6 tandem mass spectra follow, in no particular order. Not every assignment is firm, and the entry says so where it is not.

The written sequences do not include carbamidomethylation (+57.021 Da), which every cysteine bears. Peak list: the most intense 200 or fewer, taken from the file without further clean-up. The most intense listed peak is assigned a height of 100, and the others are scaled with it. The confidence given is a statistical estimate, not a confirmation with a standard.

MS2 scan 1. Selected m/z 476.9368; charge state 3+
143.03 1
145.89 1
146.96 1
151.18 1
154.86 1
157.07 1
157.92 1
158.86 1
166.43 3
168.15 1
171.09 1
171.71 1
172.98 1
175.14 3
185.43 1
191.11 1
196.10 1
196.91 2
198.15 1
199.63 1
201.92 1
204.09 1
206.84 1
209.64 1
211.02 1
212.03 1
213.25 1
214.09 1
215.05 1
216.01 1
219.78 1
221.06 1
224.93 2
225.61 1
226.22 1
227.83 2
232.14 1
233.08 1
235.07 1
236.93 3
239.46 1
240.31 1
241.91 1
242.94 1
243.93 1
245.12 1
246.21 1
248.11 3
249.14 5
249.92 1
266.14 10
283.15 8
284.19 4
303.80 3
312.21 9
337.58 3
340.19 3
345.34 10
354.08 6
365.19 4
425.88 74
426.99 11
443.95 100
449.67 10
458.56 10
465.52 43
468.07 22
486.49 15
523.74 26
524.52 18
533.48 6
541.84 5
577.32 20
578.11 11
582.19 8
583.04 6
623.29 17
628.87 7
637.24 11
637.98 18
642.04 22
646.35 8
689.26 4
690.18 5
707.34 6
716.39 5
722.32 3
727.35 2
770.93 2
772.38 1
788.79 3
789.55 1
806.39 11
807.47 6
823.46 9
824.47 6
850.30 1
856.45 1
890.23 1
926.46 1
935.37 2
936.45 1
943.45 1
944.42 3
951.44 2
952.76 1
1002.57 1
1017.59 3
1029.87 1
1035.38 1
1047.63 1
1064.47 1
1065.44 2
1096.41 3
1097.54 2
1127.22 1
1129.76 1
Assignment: HQVIQTVHPVE[Methyl]K (prob. 0.70); another sequence or form (prob. 0.30)
Peak identities:
| m/z | ion |
|---|---|
| 486.49 | y4 |
| 623.29 | y5 +H |
| 722.32 | y6 +V |
| 823.46 | y7 +T |
| 951.44 | y8 +Q |
| 582.19 | y10++ +VI |
| 646.35 | y11++ +Q |
| 266.14 | b2 +HQ |
| 365.19 | b3 +V |
| 303.80 | b5++ +IQ |
| 707.34 | b6 +T |
| 806.39 | b7 +V |
| 642.04 | b11++ |
| 523.74 | y9-H2O++ |
| 248.11 | b2-H2O |
| 249.14 | b2-NH3 |
| 345.34 | b6-H2O++ |
| 312.21 | y5++ or y8-H2O+++ |
| 807.47 | b7 isotope |
| 824.47 | y7 isotope |

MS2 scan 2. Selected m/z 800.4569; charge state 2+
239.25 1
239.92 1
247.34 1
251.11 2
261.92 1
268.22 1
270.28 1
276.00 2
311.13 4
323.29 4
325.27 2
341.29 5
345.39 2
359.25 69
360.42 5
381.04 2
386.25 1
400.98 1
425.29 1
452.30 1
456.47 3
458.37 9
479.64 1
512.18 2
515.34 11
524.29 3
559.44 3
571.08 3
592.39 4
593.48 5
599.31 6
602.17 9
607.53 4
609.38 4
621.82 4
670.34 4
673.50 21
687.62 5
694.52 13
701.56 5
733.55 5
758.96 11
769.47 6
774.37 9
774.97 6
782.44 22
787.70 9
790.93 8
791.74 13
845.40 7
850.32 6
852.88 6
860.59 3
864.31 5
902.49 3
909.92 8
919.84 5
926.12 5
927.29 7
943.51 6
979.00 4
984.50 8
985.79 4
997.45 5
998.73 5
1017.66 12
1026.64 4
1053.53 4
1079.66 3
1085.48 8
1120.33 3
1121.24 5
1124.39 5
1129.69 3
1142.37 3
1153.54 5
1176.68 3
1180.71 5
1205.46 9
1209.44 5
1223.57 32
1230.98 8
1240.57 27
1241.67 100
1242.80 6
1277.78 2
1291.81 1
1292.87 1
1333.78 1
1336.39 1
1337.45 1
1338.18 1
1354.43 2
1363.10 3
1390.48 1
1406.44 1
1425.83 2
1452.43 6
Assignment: KTDK[Methyl]SILVSPTGPSR (prob. 0.25); KTD[Methyl]KSILVSPTGPSR (prob. 0.10); another sequence or form (prob. 0.65)
Peak identities, taking the likeliest candidate:
| m/z | ion |
|---|---|
| 359.25 | y3 +PSR |
| 1026.64 | y10 |
| 1241.67 | b12 |
| 1425.83 | b14 +PS |
| 341.29 | y3-H2O |
| 670.34 | b6-NH3 |
| 1223.57 | b12-H2O |
| 782.44 | b7-H2O or y8-H2O |
| 791.74 | precursor-H2O++ |
| 360.42 | y3 isotope |
| 1242.80 | b12 isotope |

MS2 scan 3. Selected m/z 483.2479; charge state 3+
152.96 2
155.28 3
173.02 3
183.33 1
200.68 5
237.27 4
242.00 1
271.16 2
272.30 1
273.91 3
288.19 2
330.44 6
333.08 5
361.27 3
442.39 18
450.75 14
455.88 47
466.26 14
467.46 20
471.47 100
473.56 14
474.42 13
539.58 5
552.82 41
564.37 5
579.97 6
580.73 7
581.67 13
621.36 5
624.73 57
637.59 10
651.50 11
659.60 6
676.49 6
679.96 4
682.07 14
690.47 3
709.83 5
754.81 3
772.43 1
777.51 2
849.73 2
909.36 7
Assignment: [Delta:H(2)C(2)]-SSSGPPHETAAPKR (prob. 0.85); another sequence or form (prob. 0.15)
Share of listed intensity explained: 41%; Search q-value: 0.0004
Peak identities:
| m/z | ion |
|---|---|
| 471.47 | y4 |
| 624.73 | y12++ |
| 288.19 | b3 +[Delta:H(2)C(2)]-SSS |
| 442.39 | b5 +GP |
| 539.58 | b6 +P |
| 676.49 | b7 +H |
| 637.59 | b13++ |
| 564.37 | b12-H2O++ |

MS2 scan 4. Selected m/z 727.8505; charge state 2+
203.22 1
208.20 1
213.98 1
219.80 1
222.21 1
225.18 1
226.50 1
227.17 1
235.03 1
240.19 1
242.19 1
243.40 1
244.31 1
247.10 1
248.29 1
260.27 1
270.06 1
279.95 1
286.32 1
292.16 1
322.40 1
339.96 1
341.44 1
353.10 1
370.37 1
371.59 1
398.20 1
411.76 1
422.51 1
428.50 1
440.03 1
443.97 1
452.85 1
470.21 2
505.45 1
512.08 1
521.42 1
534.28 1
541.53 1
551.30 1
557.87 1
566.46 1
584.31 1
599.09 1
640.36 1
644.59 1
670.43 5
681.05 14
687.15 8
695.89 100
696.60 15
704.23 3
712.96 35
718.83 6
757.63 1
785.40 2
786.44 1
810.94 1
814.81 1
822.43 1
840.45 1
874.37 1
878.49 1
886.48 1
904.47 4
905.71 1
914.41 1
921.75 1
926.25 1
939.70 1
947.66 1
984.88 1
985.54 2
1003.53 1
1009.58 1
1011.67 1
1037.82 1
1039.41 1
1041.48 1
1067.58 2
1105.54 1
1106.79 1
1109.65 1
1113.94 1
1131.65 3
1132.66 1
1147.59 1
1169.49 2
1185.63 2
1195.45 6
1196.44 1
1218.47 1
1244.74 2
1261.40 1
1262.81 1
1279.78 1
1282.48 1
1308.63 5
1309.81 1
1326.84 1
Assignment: [Delta:H(2)C(2)]-SRAEAESM[Oxidation]YQIK (prob. 0.85); another sequence or form (prob. 0.15)
Share of listed intensity explained: 15%; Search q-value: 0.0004
Peak identities:
| m/z | ion |
|---|---|
| 785.40 | y6 |
| 985.54 | y8 +AE |
| 1185.63 | y10 +AE |
| 470.21 | b4 |
| 670.43 | b6 +AE |
| 904.47 | b8 +SM[Oxidation] |
| 1067.58 | b9 +Y |
| 1195.45 | b10 +Q |
| 1308.63 | b11 +I |
| 718.83 | precursor-H2O++ |
| 786.44 | y6 isotope |
| 1196.44 | b10 isotope |
| 1309.81 | b11 isotope |

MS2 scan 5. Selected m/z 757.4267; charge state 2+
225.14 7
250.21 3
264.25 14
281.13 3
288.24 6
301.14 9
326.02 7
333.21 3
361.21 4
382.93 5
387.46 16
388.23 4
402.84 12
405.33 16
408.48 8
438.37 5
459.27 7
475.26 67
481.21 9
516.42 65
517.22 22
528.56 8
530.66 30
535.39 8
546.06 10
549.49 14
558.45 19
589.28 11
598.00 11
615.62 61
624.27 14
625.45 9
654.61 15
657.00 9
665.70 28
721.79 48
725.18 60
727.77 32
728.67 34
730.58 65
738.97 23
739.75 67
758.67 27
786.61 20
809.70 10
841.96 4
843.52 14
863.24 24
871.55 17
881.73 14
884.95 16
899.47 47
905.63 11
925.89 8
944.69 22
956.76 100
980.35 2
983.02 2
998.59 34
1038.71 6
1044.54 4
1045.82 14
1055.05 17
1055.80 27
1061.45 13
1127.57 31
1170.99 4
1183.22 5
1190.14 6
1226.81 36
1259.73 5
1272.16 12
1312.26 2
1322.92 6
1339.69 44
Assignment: [Acetyl]-LSTDVDLIVEVLR (prob. 0.90)
Share of listed intensity explained: 40%; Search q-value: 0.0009
Peak identities:
| m/z | ion |
|---|---|
| 288.24 | y2 +LR |
| 387.46 | y3 +V |
| 516.42 | y4 +E |
| 615.62 | y5 +V |
| 728.67 | y6 +I |
| 956.76 | y8 +DL |
| 1055.80 | y9 +V |
| 528.56 | y9++ |
| 1170.99 | y10 +D |
| 459.27 | b4 |
| 558.45 | b5 +V |
| 786.61 | b7 +DL |
| 899.47 | b8 +I |
| 998.59 | b9 +V |
| 1127.57 | b10 +E |
| 1226.81 | b11 +V |
| 1339.69 | b12 +L |
| 1038.71 | y9-NH3 |
| 225.14 | b2-H2O |
| 881.73 | b8-H2O |

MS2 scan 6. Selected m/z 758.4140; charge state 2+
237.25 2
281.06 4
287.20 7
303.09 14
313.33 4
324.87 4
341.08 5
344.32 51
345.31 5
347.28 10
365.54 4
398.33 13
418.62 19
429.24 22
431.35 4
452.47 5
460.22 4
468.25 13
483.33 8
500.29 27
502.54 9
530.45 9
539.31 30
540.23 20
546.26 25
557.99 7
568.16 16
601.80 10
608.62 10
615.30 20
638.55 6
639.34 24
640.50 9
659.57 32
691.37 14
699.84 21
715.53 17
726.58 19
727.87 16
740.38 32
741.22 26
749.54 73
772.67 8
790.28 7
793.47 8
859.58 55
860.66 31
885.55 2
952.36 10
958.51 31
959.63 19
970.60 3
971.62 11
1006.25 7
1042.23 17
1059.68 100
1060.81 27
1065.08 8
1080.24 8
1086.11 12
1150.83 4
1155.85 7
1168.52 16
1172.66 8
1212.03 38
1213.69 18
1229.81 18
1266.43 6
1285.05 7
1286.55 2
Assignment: [Delta:H(2)C(2)]-M[Oxidation]LGLTVSLIQDAGR (prob. 0.85); another sequence or form (prob. 0.15)
Share of listed intensity explained: 53%; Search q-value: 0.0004
Peak identities:
| m/z | ion |
|---|---|
| 303.09 | y3 +AGR |
| 546.26 | y5 +QD |
| 659.57 | y6 +I |
| 772.67 | y7 +L |
| 859.58 | y8 +S |
| 958.51 | y9 +V |
| 1059.68 | y10 +T |
| 1172.66 | y11 +L |
| 1229.81 | y12 +G |
| 287.20 | b2 +[Delta:H(2)C(2)]-M[Oxidation]L |
| 344.32 | b3 +G |
| 970.60 | b9 |
| 1213.69 | b11 +QD |
| 1155.85 | y11-NH3 |
| 639.34 | b6-H2O |
| 726.58 | b7-H2O |
| 429.24 | a4 |
| 530.45 | a5 or y10++ |
| 749.54 | precursor-H2O++ |
| 640.50 | b6-H2O isotope |
| 860.66 | y8 isotope |
| 959.63 | y9 isotope |
| 1060.81 | y10 isotope |

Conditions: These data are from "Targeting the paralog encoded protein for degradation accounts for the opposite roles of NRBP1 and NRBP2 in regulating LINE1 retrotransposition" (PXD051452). Taxonomy: Homo sapiens. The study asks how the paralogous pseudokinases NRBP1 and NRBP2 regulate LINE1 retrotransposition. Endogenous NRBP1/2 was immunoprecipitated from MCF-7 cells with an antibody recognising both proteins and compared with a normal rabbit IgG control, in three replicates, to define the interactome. Protein cleavage by trypsin. Fragment masses are of low resolution, good to about 0.5 m/z.